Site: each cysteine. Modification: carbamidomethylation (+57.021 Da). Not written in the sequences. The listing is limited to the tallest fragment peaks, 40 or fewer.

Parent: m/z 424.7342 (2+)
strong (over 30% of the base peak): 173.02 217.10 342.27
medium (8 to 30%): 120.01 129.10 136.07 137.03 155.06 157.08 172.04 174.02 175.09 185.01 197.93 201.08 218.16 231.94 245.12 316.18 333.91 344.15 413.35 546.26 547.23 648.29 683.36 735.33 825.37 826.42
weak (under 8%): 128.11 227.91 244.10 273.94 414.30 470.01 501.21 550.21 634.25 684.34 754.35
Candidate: ISFTGSTK[Label:13C(6)15N(2)]
Reliability: confident, 98%
Modifications: a heavy SILAC label on K8
Formula: C31[13C]6H61N7[15N]2O13
Calculated monoisotopic mass: 847.4531 Da
Error: +0.9 ppm
Explained intensity: 32%
Backbone bonds with an ion: 4 of 7
Observed mass: 847.454 Da
Residues whose order the peaks leave open: T4-T7
What each peak is: 155.06 -> y_1, 501.21 -> y_5, 648.29 -> y_6, 735.33 -> y_7, 201.08 -> b_2, 173.02 -> a_2, 120.01 -> Imm-F

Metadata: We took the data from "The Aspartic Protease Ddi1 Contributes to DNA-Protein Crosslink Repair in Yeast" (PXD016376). The biological material was derived from Saccharomyces cerevisiae. The proteins had been digested by trypsin. The instrument was Orbitrap Fusion, and the fragmentation method was HCD. Fragment m/z values are accurate only to about 0.5.